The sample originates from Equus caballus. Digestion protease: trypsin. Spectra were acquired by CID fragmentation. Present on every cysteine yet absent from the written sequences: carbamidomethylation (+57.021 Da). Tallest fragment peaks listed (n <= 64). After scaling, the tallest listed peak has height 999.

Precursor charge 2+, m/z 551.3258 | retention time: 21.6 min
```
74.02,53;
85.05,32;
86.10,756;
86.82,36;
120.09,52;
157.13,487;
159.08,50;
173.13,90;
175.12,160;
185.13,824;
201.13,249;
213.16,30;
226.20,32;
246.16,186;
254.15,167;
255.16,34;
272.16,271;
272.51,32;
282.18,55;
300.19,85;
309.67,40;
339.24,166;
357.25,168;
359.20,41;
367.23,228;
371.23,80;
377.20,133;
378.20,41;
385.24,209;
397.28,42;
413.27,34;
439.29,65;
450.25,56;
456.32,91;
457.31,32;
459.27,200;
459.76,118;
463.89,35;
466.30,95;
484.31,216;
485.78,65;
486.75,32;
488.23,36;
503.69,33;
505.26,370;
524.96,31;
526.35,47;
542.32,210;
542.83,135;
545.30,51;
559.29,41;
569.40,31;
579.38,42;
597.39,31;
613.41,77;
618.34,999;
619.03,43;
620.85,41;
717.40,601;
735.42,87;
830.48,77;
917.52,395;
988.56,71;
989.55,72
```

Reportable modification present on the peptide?
None.

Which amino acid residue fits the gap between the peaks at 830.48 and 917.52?
Peak-to-peak difference 87.04; matches serine (S), residue mass 87.03.

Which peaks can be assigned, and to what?
y5 618.34
b2 185.13
imm. L/I 86.10
y6 717.40
a2 157.13
y8 917.52
y4 505.26
b3 272.16
b4-H2O 367.23
b5 484.31
precursor-H2O^2+ 542.32
b4 385.24
y8^2+ 459.27
y2 246.16
a4 357.25
b3-H2O 254.15
y1 175.12
y3 377.20
b5-H2O 466.30
a5 456.32
internal SLV 300.19
internal ASLV 371.23
y7 830.48
y9 988.56
y9-H2O^2+ 485.78
y8-H2O^2+ 450.25
internal SLV-H2O 282.18
internal AS 159.08
b6-H2O 579.38
y6^2+ 359.20
y5^2+ 309.67
y4-NH3 488.23
internal SLVI 413.27
a6 569.40
b6 597.39

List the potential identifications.
LASLVIQMAR, 0.99

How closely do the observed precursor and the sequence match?
The calculated value is m/z 551.3261, and the resulting error is -0.5 ppm.

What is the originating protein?
A-kinase anchoring protein 4 (AKAP4, F6Y5Z4), residues 216 to 225.

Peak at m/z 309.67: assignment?
m/z 309.67: y5^2+, the last 5 residues (IQMAR), charge 2+.

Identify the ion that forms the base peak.
What appears at m/z 618.34 is y5, namely the last 5 residues (IQMAR), charge 1+.